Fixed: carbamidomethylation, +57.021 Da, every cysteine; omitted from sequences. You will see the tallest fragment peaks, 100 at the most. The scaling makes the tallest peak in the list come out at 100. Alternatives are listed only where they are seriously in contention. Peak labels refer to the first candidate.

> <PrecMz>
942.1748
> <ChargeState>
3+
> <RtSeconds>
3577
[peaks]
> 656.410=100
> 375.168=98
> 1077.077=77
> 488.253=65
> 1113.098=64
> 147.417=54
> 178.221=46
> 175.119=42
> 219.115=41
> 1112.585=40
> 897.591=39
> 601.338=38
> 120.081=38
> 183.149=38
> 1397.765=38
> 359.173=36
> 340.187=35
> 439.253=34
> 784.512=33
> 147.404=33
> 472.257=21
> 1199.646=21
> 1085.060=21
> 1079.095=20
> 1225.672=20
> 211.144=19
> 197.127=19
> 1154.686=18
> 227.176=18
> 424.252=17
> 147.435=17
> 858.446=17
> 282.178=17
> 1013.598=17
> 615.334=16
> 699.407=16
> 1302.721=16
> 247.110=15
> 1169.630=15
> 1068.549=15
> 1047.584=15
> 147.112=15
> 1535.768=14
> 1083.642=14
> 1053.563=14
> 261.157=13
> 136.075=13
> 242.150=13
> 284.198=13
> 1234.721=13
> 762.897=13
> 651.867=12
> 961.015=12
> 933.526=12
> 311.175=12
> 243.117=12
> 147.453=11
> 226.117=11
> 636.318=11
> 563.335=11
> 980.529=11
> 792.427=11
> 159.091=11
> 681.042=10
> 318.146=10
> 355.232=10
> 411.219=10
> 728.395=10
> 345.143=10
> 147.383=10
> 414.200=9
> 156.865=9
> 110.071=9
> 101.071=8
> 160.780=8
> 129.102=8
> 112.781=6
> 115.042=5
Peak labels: 175.119 [y1 +R], 656.410 [y6], 784.512 [y7 +K], 897.591 [y8 +L], 1083.642 [y10 +AD], 1154.686 [y11 +A], 1397.765 [y13 +NE], 699.407 [y13(2+)], 792.427 [y14(2+) +W], 1077.077 [y19(2+)], 1112.585 [y20(2+) +A], 247.110 [b2 +M[Oxidation]V], 375.168 [b3 +Q], 488.253 [b4 +L], 601.338 [b5 +I], 1085.060 [b19(2+)], 1068.549 [y19-17(2+)], 311.175 [b3-64], 424.252 [b4-64], 219.115 [a2], 183.149 [internal PL-28], 211.144 [internal PL], 227.176 [internal LI], 242.150 [internal QL], 282.178 [internal IAP], 340.187 [internal PLE], 355.232 [internal QLI], 411.219 [internal APLE], 439.253 [internal PLEV], 101.071 [immonium Q], 159.091 [immonium W], 1113.098 [y20(2+) M+1]
Top candidate: M[Oxidation]VQLIAPLEVMWNEAADLKPLALSR
ID confidence: almost certain, 99%
Error: -0.0 ppm | Backbone bonds with an ion: 13 of 24 | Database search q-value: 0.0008 | Residues the ladder does not order: M1-V2, P7-M11, N13-E14, A16-D17, P20-S24

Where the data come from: Experimental condition: run type: standard; material: synthetic tryptic peptide pool. Recorded with HCD fragmentation (instrument: Orbitrap Fusion ETD). The sample consists of synthetic peptides.